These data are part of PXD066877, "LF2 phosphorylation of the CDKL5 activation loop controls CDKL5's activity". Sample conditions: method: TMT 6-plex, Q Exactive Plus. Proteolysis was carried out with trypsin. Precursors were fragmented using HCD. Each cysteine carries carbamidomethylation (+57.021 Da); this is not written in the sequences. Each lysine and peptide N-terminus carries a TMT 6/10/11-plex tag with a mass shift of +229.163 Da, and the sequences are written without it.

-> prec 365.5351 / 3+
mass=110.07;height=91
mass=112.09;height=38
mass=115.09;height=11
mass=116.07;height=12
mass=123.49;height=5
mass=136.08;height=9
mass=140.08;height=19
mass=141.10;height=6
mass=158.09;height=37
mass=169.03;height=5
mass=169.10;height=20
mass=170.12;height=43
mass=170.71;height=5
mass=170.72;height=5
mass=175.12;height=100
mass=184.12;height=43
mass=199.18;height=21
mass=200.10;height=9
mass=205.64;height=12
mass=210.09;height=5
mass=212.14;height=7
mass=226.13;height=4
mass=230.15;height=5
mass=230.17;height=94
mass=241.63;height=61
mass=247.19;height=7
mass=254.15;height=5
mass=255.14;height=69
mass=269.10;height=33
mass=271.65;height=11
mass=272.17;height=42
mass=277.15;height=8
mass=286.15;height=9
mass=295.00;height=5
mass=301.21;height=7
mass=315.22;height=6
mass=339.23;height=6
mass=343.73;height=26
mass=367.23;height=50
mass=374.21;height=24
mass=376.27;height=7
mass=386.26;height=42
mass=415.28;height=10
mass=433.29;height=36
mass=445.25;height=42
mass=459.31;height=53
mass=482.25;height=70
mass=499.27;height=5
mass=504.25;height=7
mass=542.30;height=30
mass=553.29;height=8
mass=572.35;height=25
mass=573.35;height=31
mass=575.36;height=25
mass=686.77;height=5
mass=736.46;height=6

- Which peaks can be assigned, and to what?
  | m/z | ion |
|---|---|
| 175.12 | y1 |
| 374.21 | y3 |
| 445.25 | y4 |
| 542.30 | y5 |
| 271.65 | y5^2+ |
| 367.23 | b1 |
| 184.12 | b1^2+ |
| 482.25 | b2 |
| 241.63 | b2^2+ |
| 553.29 | b3 |
| 277.15 | b3^2+ |
| 158.09 | y1-NH3 |
| 286.15 | y2-NH3 |
| 339.23 | a1 |
| 141.10 | int(AP-CO) |
| 169.10 | int(AP) |
| 200.10 | int(AQ) |
| 110.07 | Imm-H |
| 112.09 | Imm-R-NH3 |
| 230.17 | intact tag |

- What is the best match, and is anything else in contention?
  HDAPAAQR
Reliability: confident, 99%
Runners-up: -